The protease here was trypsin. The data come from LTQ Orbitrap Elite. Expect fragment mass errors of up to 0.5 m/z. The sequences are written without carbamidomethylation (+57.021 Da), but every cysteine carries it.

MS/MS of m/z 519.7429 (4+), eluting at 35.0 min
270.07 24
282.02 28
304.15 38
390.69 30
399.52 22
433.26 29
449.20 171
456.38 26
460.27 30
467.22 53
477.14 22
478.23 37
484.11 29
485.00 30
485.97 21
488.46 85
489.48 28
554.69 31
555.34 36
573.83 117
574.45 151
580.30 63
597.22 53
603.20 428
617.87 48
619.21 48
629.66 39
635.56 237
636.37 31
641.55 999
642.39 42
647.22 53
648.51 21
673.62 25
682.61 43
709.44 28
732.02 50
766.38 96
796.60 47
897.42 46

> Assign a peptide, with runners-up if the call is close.
GPDSGAEVEKEKETWEER
Posterior probability: 0.99
Close rivals: n/a

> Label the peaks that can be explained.
270.07  b3
304.15  y2
433.26  y3
467.22  b6-H2O
488.46  y11+++
603.20  y15+++
617.87  y9++
619.21  y4
635.56  y16-H2O+++
641.55  y16+++
732.02  y11++
796.60  y12++

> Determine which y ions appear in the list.
y2, y3, y4, y9, y11, y12, y15 and y16.